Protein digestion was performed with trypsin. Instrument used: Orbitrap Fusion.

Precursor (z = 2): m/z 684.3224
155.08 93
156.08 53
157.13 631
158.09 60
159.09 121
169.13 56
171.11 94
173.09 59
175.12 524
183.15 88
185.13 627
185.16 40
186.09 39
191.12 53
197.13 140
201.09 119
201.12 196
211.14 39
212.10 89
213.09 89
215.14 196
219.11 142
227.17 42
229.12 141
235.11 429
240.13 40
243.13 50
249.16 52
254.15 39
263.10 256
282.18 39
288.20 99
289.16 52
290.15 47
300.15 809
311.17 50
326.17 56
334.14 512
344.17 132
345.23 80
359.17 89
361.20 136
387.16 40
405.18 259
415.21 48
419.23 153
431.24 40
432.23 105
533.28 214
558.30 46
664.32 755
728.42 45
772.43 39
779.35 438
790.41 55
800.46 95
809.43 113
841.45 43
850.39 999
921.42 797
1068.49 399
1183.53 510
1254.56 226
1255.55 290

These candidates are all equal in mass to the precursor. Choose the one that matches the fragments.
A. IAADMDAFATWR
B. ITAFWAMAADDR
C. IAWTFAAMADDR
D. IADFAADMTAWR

D.

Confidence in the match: almost certain, 99%
Annotation: TA-H2O internal at 155.08, a2 at 157.13, y1-NH3 at 158.09, imm(W) at 159.09, TA internal at 173.09, y1 at 175.12, b2 at 185.13, FA-CO internal at 191.12, FA internal at 219.11, DF-CO internal at 235.11, DF internal at 263.10, FAA internal at 290.15, b3 at 300.15, ADF internal at 334.14, y2-NH3 at 344.17, TAW internal at 359.17, y2 at 361.20, ADFA internal at 405.18, y3-NH3 at 415.21, y3 at 432.23, y4 at 533.28, y5 at 664.32, y6 at 779.35, y7 at 850.39, y8 at 921.42, y9 at 1068.49, y10 at 1183.53, y11 at 1254.56